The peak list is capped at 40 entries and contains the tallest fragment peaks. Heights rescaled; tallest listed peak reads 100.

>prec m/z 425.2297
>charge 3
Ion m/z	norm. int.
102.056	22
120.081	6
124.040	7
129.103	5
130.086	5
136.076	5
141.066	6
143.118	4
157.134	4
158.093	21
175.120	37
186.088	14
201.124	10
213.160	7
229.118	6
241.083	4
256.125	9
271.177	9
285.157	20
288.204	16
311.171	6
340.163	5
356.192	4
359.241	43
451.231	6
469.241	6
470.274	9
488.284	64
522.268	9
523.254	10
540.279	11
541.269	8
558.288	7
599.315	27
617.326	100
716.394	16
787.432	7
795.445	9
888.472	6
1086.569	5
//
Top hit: NAVTTAVEEALR, very strong, 99%
PTMs: none
Calculated monoisotopic mass: 1272.6674 Da
Error: -0.1 ppm
Intensity explained: 79%
Bonds covered: 10 of 11
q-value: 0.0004
Order not fixed by the main ion series: N1-A2
Labelled peaks:
mz,ion
102.06,imm. E
158.09,a2
175.12,y1
186.09,b2
201.12,internal-VT
229.12,internal-VE
271.18,y2-NH3
285.16,b3
288.20,y2
359.24,y3
469.24,b5-H2O
470.27,y4-H2O
488.28,y4
540.28,b6-H2O
558.29,b6
599.32,y5-H2O
617.33,y5
716.39,y6
787.43,y7
888.47,y8

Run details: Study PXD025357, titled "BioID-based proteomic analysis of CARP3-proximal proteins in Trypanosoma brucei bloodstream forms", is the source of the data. The origin of the sample is Trypanosoma brucei. Sample conditions: material: cells; time: bloodstream form. Enzyme used for proteolysis: trypsin. Acquisition instrument: Q Exactive. Peaks come from MaxQuant's processed lists, in which most multiply charged fragments are given as 1+.